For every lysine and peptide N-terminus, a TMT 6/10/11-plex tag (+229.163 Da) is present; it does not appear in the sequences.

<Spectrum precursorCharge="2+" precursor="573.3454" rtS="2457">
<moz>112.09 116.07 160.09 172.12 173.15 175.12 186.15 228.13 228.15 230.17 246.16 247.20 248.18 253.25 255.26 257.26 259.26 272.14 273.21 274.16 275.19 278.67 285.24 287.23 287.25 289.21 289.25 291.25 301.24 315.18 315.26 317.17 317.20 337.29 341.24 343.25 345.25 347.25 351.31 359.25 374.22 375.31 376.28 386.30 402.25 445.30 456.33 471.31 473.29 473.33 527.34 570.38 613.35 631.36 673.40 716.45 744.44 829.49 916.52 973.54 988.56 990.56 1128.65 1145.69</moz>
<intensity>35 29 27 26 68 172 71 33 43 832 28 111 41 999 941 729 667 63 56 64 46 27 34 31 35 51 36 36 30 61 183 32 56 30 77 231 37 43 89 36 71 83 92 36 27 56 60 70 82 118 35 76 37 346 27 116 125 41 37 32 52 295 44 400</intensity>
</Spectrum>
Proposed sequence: TALSAALGGR
Probability correct: 90%
PTMs: only the fixed ones
Monoisotopic mass: 1144.6767 Da
Mass error: -0.4 ppm
Backbone bonds with an ion: 4 of 9
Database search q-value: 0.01
Source protein: 1-phosphatidylinositol 4-kinase (KIW84_050239, A0A9D4WL42)
Organism: Pisum sativum
Order not fixed by the main ion series: T1-L3, S4-A5, L7-G9
Assigned peaks: 175.12 is y1, 402.25 is y4, 473.29 is y5, 631.36 is y7, 673.40 is b5, 744.44 is b6, 272.14 is y3-NH3, 613.35 is y7-H2O, 716.45 is a6, 1145.69 is p, 112.09 is Imm-R-NH3, 230.17 is tag ion

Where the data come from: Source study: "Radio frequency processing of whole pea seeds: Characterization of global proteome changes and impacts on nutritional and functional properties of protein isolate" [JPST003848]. Origin (species): Lathyrus oleraceus subsp. oleraceus. Sample conditions: material: seed protein isolate. enzyme=trypsin. The mass spectrometer was Q Exactive.